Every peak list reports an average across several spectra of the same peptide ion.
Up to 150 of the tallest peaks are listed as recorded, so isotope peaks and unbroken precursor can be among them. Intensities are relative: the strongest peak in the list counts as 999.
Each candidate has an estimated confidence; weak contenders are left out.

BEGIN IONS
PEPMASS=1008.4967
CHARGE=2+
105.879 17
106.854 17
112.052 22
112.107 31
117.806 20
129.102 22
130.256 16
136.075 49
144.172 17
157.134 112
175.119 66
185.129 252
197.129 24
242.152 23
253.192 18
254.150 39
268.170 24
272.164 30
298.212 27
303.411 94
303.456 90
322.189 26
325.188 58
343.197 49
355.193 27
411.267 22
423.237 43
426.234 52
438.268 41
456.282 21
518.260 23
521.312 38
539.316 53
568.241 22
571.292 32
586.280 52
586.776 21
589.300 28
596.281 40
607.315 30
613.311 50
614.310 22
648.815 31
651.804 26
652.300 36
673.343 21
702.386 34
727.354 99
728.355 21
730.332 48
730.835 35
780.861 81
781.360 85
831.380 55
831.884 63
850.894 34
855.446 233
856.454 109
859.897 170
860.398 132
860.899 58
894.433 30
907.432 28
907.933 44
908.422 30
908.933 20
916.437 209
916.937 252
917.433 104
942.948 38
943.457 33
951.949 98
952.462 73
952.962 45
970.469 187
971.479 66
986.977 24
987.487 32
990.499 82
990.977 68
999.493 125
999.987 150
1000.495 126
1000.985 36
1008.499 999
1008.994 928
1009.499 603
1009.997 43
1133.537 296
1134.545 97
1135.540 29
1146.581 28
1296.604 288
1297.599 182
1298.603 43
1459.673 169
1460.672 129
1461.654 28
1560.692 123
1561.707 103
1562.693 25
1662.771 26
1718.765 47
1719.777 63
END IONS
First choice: IALGTTYYYDKNW[+3.9949]TFR
Certainty: 0.99
Modifications: oxidation to kynurenine on W13
Molecular formula: C95H134N22O27
Calculated mass: 2014.9789 Da
Explained intensity: 87%
Assignments: y1 175.119 | y2 322.189 | y3 423.237 | y4 613.311 | y5 727.354 | y6 855.446 | y7 970.469 | y8 1133.537 | y9 1296.604 | y9++ 648.815 | y10 1459.673 | y10++ 730.332 | y11 1560.692 | y11++ 780.861 | y12++ 831.380 | y13 1718.765 | y13++ 859.897 | y14++ 916.437 | y15++ 951.949 | b2 185.129 | b3 298.212 | b5 456.282 | y4-NH3 596.281 | y13-H2O++ 850.894 | y14-H2O++ 907.432 | y14-NH3++ 907.933 | y15-H2O++ 942.948 | b5-H2O 438.268 | b6-H2O 539.316 | b7-H2O 702.386 | a2 157.134 | p-H2O++ 999.493 | p++ 1008.499 | int. ALG 242.152 | int. LGT-H2O 254.150 | int. LGT 272.164 | int. ALGT 343.197 | imm. Y 136.075 | y4 iso1 614.310 | y5 iso1 728.355 | y10++ iso1 730.835 | y11++ iso1 781.360 | y12++ iso1 831.884 | y6 iso1 856.454 | y13++ iso1 860.398 | y13++ iso2 860.899 | y14-NH3++ iso1 908.422 | y14-NH3++ iso2 908.933 | y14++ iso1 916.937 | y14++ iso2 917.433 | y15-H2O++ iso1 943.457 | y15++ iso1 952.462 | y15++ iso2 952.962 | y7 iso1 971.479 | p-H2O++ iso1 999.987 | p-H2O++ iso2 1000.495 | p-H2O++ iso3 1000.985 | p++ iso1 1008.994 | p++ iso2 1009.499 | p++ iso3 1009.997 | y8 iso1 1134.545 | y8 iso2 1135.540 | y9 iso1 1297.599 | y9 iso2 1298.603 | y10 iso1 1460.672 | y10 iso2 1461.654 | y11 iso1 1561.707 | y11 iso2 1562.693 | y13 iso1 1719.777

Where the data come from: Species of origin: Escherichia coli. Fragmentation was carried out by HCD.